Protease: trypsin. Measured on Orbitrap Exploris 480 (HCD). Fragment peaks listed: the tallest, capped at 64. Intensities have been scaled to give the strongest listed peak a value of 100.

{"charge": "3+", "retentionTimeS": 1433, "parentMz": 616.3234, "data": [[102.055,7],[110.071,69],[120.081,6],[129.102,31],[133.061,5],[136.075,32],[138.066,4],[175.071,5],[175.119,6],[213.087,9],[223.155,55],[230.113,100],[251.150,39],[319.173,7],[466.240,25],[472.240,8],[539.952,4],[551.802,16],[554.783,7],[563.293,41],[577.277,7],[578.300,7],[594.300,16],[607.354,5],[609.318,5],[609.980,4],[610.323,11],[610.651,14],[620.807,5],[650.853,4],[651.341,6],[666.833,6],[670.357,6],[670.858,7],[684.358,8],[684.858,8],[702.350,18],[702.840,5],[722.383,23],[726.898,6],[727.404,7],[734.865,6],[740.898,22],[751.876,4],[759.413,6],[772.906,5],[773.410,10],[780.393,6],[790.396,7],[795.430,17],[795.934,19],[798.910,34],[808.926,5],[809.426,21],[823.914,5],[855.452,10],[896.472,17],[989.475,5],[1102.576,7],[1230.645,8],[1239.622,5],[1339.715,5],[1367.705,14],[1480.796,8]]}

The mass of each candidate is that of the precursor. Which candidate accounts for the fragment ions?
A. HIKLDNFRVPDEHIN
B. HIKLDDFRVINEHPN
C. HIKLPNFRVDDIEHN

Answer: B
Matched b and y ions stand at 7 for A, 13 for B and 5 for C.

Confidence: 99%
Peaks accounted for: y2+ = 230.11 | imm. H = 110.07 | a2+ = 223.16 | y9++ = 563.29 | b2+ = 251.15 | y13++ = 798.91 | b6+ = 722.38 | b12++ = 740.90 | b13++ = 809.43 | p-NH3+++ = 610.65 | p-H2O+++ = 610.32 | y14++ = 855.45 | y2-NH3+ = 213.09 | int KLDD = 472.24 | b12+ = 1480.80 | y9-NH3++ = 554.78 | y13-NH3++ = 790.40 | imm. E = 102.06 | imm. F = 120.08 | y12++ = 734.87 | b5+ = 607.35 | y10++ = 620.81 | y1+ = 133.06